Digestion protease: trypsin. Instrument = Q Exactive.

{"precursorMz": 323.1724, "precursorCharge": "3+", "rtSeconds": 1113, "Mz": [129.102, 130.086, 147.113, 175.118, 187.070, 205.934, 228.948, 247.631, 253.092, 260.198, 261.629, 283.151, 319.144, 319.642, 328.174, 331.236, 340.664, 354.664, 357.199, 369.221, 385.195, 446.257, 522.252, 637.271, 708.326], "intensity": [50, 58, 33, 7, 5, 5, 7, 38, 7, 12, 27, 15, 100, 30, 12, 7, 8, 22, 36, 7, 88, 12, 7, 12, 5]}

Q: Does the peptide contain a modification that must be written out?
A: No, none to report.

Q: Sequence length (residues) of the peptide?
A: It contains 10 residues.

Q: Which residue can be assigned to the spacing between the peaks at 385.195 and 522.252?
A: The gap is 137.057, which matches histidine (H), residue mass 137.059.

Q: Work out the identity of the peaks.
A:
  129.102 y1-18
  130.086 y1-17
  147.113 y1
  187.070 DA internal
  253.092 HD internal
  260.198 y2
  261.629 b6(2+)
  319.144 b7(2+)
  328.174 b4
  331.236 y3
  354.664 b8(2+)
  357.199 a5
  385.195 b5
  446.257 y4
  522.252 b6
  637.271 b7
  708.326 b8

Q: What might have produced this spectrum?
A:
  RGGGGHDALK: almost certain

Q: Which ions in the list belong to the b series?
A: b4, b5, b6, b7 and b8.

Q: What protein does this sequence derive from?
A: Fibrillin-1 (Fbn1, A6HPX0), residues 45 to 54.

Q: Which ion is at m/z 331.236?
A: Assignment for m/z 331.236: y3, i.e. the last 3 residues (ALK), charge 1+.

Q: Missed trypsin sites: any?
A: The sequence shows 1: after R1.